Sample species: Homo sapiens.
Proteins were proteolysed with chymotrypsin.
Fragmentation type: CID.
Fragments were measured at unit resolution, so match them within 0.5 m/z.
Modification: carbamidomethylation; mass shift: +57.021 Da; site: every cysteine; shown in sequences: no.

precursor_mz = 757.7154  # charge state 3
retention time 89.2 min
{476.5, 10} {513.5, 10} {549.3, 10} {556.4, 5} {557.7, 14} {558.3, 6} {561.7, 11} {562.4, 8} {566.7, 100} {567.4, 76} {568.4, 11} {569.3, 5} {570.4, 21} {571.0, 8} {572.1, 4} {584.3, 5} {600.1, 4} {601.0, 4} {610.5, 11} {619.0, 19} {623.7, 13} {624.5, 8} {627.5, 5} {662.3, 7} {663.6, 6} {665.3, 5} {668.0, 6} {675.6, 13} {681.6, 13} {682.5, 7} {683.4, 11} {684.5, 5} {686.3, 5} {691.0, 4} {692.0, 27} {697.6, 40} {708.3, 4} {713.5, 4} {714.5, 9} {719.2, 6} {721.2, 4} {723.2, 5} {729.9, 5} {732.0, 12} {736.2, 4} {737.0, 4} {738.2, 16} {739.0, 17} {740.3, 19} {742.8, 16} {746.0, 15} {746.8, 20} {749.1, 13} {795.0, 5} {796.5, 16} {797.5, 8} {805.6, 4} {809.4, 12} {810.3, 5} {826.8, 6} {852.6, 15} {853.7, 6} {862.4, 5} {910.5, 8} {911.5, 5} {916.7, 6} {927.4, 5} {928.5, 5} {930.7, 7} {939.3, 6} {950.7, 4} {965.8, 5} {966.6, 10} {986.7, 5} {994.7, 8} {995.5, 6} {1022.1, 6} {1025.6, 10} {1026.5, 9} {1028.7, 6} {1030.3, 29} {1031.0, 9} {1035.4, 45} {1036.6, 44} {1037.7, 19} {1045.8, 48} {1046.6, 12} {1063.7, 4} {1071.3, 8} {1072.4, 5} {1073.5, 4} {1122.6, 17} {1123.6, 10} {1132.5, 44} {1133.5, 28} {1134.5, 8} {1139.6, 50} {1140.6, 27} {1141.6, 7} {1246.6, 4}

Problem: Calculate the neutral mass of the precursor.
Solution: The neutral mass is 2270.124 Da, from (m/z − 1.00728) × 3.

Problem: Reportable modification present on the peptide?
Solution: No, there is none to report.

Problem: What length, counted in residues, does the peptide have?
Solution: Its length is 19 residues.

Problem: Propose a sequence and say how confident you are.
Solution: IVKVQDINDNPPEFLHETY
Chance of being right: 99%
Next best: nothing close

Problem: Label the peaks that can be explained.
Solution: b9(2+) = 513.5; y4 = 549.3; y9(2+) = 566.7; b10(2+) = 570.4; b11(2+) = 619.0; y10(2+) = 623.7; y5 = 662.3; y11(2+) = 681.6; b6 = 683.4; b6 13C = 684.5; b18(3+) = 697.6; b13(2+) = 732.0; y12(2+) = 738.2; y13(2+) = 795.0; b7 or b14-18(2+) = 796.5; y6 = 809.4; y6 13C = 810.3; y14(2+) = 852.6; b8 = 910.5; b8 13C = 911.5; b9 = 1025.6; y17(2+) = 1030.3; y8 = 1035.4; b18(2+) = 1045.8; y9 = 1132.5; y9 13C = 1133.5; b10 = 1139.6; b10 13C = 1140.6; y10 = 1246.6

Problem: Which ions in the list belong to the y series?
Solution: y4, y5, y6, y8, y9, y10, y11, y12, y13, y14 and y17.

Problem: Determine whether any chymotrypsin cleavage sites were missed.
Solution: The sequence shows 2: after F14 and L15.